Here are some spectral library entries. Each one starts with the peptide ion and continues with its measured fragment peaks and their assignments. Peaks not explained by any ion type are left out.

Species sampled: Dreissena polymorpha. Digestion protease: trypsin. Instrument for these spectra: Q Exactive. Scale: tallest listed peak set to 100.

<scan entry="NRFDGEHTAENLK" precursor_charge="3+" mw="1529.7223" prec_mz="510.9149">
<masses>110.072 120.081 129.102 130.086 145.097 147.113 155.081 173.091 254.124 260.196 271.149 315.129 374.242 397.710 428.689 470.204 479.211 490.742 503.286 504.913 505.241 505.727 506.220 514.733 533.244 570.247 574.321 579.256 590.263 622.280 627.266 636.276 657.358 658.338 675.372 691.314 719.309 856.366</masses>
<heights>100 5 83 49 4 53 4 15 11 5 7 14 6 16 40 23 31 5 4 22 17 28 5 13 29 19 31 29 15 7 29 34 5 12 32 26 79 4</heights>
<ann>"immonium H" "immonium F" "y1-H2O" "y1-NH3" "internal-TA-CO" "y1" "internal-TA-H2O" "internal-TA" "b2-NH3" "y2" "b2" "internal-AEN" "y3" "y7-H2O^2" "b7^2" "b8-H2O^2" "b8^2" "y9-H2O^2" "y4" "p-H2O^3" "p-NH3^3" "b9-H2O^2" "b9-NH3^2" "b9^2" "b4" "b10-H2O^2" "y5" "b10^2" "b5" "y11-NH3^2" "b11-H2O^2" "b11^2" "y6-H2O" "y6-NH3" "y6" "a6" "b6" "b7"</ann>
</scan>
Chance of being right: 99%